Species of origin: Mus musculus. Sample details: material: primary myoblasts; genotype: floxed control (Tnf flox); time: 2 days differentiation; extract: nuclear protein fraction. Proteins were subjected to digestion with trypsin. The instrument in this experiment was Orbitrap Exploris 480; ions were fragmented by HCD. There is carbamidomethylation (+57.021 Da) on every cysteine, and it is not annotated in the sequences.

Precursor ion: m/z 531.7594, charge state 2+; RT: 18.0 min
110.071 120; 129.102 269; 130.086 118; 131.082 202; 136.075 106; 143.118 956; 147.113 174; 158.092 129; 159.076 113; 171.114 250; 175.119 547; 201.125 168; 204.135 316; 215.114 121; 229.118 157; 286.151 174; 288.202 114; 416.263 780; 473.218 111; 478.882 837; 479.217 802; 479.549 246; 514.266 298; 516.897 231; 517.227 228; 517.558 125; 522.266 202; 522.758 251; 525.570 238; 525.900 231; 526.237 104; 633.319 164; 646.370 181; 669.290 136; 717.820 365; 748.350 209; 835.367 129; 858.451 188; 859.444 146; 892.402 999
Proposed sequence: GIGSDDTELR 0.99
Monoisotopic mass: 1061.4989 Da
Precursor error: +5.0 ppm
Bond coverage: 6 of 9
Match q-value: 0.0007
Organism: Mus musculus
Order taken from the database: G1-I2, D6-E8
Annotated peaks:
a2: 143.118
y1-NH3: 158.092
b2: 171.114
y1: 175.119
y2: 288.202
precursor-H2O^2: 522.758
y5: 633.319
y6: 748.350
y7: 835.367
y8: 892.402